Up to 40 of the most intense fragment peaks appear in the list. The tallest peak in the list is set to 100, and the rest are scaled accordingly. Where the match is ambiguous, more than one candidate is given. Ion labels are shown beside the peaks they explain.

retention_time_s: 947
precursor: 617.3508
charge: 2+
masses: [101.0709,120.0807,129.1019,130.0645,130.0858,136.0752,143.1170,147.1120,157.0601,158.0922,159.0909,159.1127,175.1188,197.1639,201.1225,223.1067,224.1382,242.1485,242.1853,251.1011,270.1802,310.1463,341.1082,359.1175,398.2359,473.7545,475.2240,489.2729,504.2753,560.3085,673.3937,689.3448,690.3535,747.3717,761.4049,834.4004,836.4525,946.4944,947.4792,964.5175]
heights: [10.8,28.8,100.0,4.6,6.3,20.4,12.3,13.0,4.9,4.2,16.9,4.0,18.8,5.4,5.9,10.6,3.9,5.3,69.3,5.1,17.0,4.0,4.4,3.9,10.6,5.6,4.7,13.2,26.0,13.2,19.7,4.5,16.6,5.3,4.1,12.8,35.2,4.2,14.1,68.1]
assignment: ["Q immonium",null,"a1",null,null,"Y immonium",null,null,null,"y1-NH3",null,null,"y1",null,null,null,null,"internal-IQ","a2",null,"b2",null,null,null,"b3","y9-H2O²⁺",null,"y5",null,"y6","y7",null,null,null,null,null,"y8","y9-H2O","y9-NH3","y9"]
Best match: (cam)-VIQYLASVAGR (confidence 50%) / something unlisted (confidence 50%)

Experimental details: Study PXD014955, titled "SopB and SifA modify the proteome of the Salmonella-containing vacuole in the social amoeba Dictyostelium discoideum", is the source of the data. Species in the dataset: Dictyostelium discoideum and Salmonella enterica subsp. enterica serovar Typhimurium str. 14028S. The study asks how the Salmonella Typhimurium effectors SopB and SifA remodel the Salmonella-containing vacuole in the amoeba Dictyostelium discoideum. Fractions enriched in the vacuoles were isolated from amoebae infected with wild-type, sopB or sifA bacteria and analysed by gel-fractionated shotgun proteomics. Sample conditions: fraction: gel slice 3. Protein cleavage by trypsin. Peptides were fragmented with HCD and the spectra were recorded on Q Exactive.